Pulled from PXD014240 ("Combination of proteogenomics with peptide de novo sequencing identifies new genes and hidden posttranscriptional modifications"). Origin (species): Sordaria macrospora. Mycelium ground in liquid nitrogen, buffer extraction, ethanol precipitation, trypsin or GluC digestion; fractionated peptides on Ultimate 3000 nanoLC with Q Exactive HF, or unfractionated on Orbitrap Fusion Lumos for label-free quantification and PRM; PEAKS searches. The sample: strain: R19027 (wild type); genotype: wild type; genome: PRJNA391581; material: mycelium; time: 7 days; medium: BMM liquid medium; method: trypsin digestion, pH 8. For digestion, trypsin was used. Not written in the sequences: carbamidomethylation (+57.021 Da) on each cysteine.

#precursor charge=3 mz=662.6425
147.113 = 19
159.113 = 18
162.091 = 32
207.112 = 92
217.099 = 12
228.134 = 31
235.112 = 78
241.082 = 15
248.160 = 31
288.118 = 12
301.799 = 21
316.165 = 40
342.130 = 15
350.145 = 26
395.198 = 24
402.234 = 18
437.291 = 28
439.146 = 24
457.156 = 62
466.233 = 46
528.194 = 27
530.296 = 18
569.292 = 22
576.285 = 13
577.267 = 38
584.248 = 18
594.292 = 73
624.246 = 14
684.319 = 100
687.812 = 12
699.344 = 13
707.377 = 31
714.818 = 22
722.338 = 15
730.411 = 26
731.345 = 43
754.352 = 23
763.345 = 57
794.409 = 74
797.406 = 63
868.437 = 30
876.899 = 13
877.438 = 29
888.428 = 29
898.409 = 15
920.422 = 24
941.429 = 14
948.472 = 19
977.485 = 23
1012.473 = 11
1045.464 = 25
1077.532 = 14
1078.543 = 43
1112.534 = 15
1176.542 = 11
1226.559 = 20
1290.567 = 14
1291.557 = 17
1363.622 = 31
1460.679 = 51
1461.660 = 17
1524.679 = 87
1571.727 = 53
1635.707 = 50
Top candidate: FSVQPHDYAM[+15.9949]SLQAM[+15.9949]TK (prob. 99%)
Chemical formula: C86H132N22O28S2
Calculated monoisotopic mass: 1984.9023 Da
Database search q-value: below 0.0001
Protein: Band 7 domain-containing protein (SMACR_07504, A0A8S8ZGI3)
Protein positions: 40-56
Precursor neutral mass: 1984.906 Da
What each peak is: 147.113 y1 | 207.112 a2 | 217.099 b2-H2O | 228.134 VQ internal | 235.112 b2 | 248.160 y2 | 316.165 b3-H2O | 350.145 PHD internal | 395.198 y3 | 402.234 y4-CH4SO | 466.233 y4 | 530.296 y5-CH4SO | 576.285 y5-H2O | 577.267 y5-NH3 | 584.248 PHDYA internal | 594.292 y5 | 687.812 b12-H2O++ | 707.377 y6 | 730.411 y7-CH4SO | 794.409 y7 | 877.438 y8-CH4SO | 941.429 y8 | 1012.473 y9 | 1045.464 b9 | 1290.567 y11 | 1363.622 y12-CH4SO | 1460.679 y13-CH4SO | 1524.679 y13 | 1635.707 y14-NH3